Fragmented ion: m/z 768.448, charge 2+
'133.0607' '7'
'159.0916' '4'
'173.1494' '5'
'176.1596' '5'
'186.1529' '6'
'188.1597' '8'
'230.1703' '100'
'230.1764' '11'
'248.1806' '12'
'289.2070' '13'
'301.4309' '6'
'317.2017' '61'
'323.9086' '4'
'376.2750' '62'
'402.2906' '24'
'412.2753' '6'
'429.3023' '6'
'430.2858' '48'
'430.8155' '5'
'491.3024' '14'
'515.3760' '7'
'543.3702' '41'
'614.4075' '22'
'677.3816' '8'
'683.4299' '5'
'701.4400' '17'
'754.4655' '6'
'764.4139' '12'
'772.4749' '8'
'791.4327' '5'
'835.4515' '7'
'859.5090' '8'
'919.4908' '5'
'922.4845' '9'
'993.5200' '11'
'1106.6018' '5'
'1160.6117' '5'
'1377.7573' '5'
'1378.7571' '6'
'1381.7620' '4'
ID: [TMT6plex]-SILASASWDK[TMT6plex]
Assignment confidence: 99%
Formula: C64[13C]8H116N14[15N]2O20; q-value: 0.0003; Protein: Periodic tryptophan protein 2 homolog (Pwp2, Q8BU03); Protein's organism: Mus musculus; Residues whose order the peaks leave open: none
Fragment annotation: 230.17 = whole tag, 376.28 = y1, 317.20 = b1, 430.29 = b2, 543.37 = b3, 402.29 = a2, 614.41 = b4, 701.44 = b5, 491.30 = y2, 289.21 = a1, 764.41 = y4, 993.52 = y7, 922.48 = y6, 772.47 = b6, 677.38 = y3, 859.51 = b7, 835.45 = y5, 515.38 = a3, 412.28 = b2-H2O, 754.47 = b6-H2O, 683.43 = b5-H2O, 1106.60 = y8, 1160.61 = b9, 159.09 = Imm-W

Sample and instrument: Species sampled: Mus musculus. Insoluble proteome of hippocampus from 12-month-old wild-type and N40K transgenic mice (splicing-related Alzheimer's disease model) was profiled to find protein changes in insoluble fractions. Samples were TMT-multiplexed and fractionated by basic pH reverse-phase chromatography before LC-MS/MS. The sample: run type: fraction series; material: hippocampus; time: 12 months of age; extract: RIPA-insoluble fraction (8 M urea, 2% SDS); tmt mix: wild type and N40K transgenic; fraction: 29. Digestion enzyme: trypsin. Note that the data were acquired on Q Exactive HF with HCD fragmentation.